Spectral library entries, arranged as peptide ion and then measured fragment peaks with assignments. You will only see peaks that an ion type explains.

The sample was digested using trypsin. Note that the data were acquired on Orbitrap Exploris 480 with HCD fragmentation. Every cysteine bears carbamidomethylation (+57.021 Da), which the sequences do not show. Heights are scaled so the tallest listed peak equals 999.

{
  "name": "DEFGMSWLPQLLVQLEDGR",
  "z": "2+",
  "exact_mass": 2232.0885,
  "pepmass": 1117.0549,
  "data": [[120.08,267,"F immonium"],[159.09,83,"W immonium"],[175.12,183,"y1+"],[217.08,45,"a2+"],[232.14,144,"y2+"],[334.14,51,"internal EFG"],[476.21,47,"y4+"],[717.35,131,"y6+"],[816.42,112,"y7+"],[835.31,42,"b7-H2O+"],[929.50,90,"y8+"],[948.40,62,"b8-H2O+"],[1059.53,48,"y18++"],[1170.64,42,"y10+"],[1267.70,999,"y11+"],[1380.79,207,"y12+"],[1566.87,102,"y13+"],[1653.89,99,"y14+"]]
}
Confidence: 0.99

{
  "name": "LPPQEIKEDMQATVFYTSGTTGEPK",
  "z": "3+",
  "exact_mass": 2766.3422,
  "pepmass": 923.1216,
  "data": [[120.08,378,"F immonium"],[129.10,329,"y1-H2O+"],[136.08,369,"Y immonium"],[147.11,284,"y1+"],[183.15,999,"a2+"],[211.14,565,"b2+"],[226.15,152,"y2-H2O+"],[244.17,790,"y2+"],[430.23,207,"y4+"],[468.25,107,"internal PQEI"],[531.28,177,"y5+"],[565.29,213,"b5+"],[632.32,97,"y6+"],[634.81,94,"y12-H2O++"],[635.30,130,"y12-NH3++"],[678.39,242,"b6+"],[689.35,257,"y7+"],[732.36,133,"b13-H2O++"],[732.86,190,"b13-NH3++"],[733.36,277,"b13-NH3++ isotope"],[776.38,388,"y8+"],[860.40,216,"y9-NH3+"],[877.43,571,"y9+"],[1040.49,527,"y10+"],[1041.49,604,"y10+ isotope"],[1170.55,135,"y11-NH3+"],[1187.56,709,"y11+"],[1188.56,979,"y11+ isotope"],[1286.63,164,"y12+"],[1387.67,129,"y13+"],[1388.68,215,"y13+ isotope"]]
}
Confidence: 0.99

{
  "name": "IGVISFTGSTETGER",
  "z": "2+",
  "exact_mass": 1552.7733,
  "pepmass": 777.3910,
  "data": [[120.08,325,"F immonium"],[171.11,207,"b2+"],[175.12,553,"y1+"],[270.18,465,"b3+"],[768.39,97,"prec-H2O++"],[779.35,125,"y7+"],[836.37,402,"y8+"],[937.42,536,"y9+"],[1084.48,395,"y10+"],[1171.52,999,"y11+"],[1284.60,281,"y12+"]]
}
Confidence: 0.99

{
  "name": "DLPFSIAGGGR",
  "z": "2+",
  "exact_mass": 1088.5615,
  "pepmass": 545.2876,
  "data": [[120.08,155,"F immonium"],[158.09,19,"y1-NH3+"],[175.12,70,"y1+"],[183.15,28,"internal LP-CO"],[201.12,642,"a2+"],[207.11,10,"internal FS-CO"],[211.14,20,"internal LP"],[215.12,11,"y2-NH3+"],[217.13,581,"internal PF-CO"],[229.12,88,"b2+"],[235.11,22,"internal FS"],[245.13,264,"internal PF"],[272.13,13,"y3-NH3+"],[289.16,27,"y3+"],[314.15,108,"internal PFS-H2O"],[326.17,33,"b3+"],[329.16,31,"y4-NH3+"],[332.16,193,"internal PFS"],[346.18,217,"y4+"],[400.19,23,"y5-NH3+"],[417.22,459,"y5+"],[422.23,77,"y9-H2O++"],[431.23,255,"y9++"],[445.25,24,"internal LPFS"],[530.30,228,"y6+"],[542.26,12,"b5-H2O+"],[560.27,12,"b5+"],[599.32,30,"y7-H2O+"],[617.34,999,"y7+"],[746.39,28,"y8-H2O+"],[764.40,531,"y8+"],[843.45,13,"y9-H2O+"],[861.46,506,"y9+"]]
}
Confidence: 0.99

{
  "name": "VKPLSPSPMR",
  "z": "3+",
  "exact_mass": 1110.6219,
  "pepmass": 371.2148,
  "data": [[157.10,209,"internal SP-CO"],[158.09,28,"y1-NH3+"],[167.08,36,"internal SP-H2O"],[175.12,375,"y1+"],[185.09,133,"internal SP"],[201.10,48,"internal PM-CO"],[201.13,84,"internal LS"],[202.11,126,"y3++"],[211.14,270,"b2-NH3+"],[228.17,84,"b2+"],[229.10,33,"internal PM"],[280.17,97,"internal PLS-H2O"],[289.13,59,"y2-NH3+"],[294.15,144,"y5++"],[298.18,253,"internal PLS"],[306.16,104,"y2+"],[308.20,21,"b3-NH3+"],[311.70,62,"b6++"],[385.20,49,"y7-H2O++"],[386.19,119,"y3-NH3+"],[403.21,999,"y3+"],[426.27,87,"internal KPLS"],[433.73,30,"y8-H2O++"],[472.24,27,"y4-H2O+"],[473.22,25,"y4-NH3+"],[490.24,381,"y4+"],[507.33,50,"b5-H2O+"],[508.32,46,"b5-NH3+"],[525.34,72,"b5+"],[569.29,95,"y5-H2O+"],[587.30,383,"y5+"],[656.32,132,"y6-H2O+"],[674.33,156,"y6+"],[769.40,53,"y7-H2O+"],[787.41,63,"y7+"],[884.46,35,"y8+"]]
}
Confidence: 0.98